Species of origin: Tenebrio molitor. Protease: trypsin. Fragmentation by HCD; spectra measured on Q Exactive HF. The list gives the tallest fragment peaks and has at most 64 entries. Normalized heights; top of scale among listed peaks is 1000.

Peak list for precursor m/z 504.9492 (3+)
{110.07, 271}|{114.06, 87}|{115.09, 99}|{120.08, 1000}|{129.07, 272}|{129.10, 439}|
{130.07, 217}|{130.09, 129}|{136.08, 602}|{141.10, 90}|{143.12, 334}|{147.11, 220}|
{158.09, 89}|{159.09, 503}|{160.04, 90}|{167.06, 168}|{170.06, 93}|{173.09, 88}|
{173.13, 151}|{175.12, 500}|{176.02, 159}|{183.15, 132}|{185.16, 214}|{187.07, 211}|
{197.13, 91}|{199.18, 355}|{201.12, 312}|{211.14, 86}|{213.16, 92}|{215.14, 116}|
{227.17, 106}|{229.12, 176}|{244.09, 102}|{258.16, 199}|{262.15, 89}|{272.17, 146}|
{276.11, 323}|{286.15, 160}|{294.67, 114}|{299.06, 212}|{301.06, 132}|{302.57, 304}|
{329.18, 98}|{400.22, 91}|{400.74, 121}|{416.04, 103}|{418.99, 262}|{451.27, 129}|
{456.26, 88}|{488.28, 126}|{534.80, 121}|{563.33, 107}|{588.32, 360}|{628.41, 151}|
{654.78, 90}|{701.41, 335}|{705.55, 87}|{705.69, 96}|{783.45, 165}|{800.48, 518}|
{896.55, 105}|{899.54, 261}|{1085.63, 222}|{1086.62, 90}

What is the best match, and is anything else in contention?
AGEGIWVVLHLYR, probability 0.99

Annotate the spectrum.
{"175.12": "y1+", "451.27": "y3+", "588.32": "y4+", "294.67": "y4++", "701.41": "y5+", "800.48": "y6+", "400.74": "y6++", "899.54": "y7+", "1085.63": "y8+", "129.07": "b2+", "158.09": "y1-NH3+", "286.15": "y4-NH3++", "783.45": "y6-NH3+", "534.80": "y8-NH3++", "244.09": "internal-GEG", "110.07": "imm(H)", "136.08": "imm(Y)", "159.09": "imm(W)"}

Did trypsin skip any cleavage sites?
No.

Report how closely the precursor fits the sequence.
The calculated m/z equals 504.9489; accordingly, the error equals +0.6 ppm.

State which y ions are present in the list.
y1, y3, y4, y5, y6, y7 and y8.

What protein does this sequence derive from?
Protein midA homolog (GEV33_013937, A0A8J6LDE3), residues 485 to 497.